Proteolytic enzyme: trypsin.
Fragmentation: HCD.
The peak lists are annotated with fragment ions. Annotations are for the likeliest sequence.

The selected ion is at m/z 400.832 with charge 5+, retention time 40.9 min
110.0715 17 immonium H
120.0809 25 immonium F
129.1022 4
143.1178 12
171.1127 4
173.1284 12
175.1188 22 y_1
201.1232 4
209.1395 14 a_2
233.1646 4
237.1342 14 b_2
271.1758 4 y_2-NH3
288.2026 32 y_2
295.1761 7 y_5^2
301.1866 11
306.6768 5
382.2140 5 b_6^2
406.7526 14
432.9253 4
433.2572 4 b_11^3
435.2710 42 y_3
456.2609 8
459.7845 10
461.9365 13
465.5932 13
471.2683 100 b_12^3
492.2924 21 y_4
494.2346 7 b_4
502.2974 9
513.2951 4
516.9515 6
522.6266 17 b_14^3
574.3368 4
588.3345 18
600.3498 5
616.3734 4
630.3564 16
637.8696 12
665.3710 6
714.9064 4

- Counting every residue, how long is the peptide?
  Number of residues: 17.

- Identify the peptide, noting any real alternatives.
  HVQELRPIARPNPGFLR
Reliability: firm, 99%

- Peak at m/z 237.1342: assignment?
  mz=237.1342; ion=b_2; description=the first 2 residues (HV), charge 1+

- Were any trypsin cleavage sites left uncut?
  No missed sites.

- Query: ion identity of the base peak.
  m/z 471.2683 is assigned as b_12^3, that is, the first 12 residues (HVQELRPIARPN), charge 3+.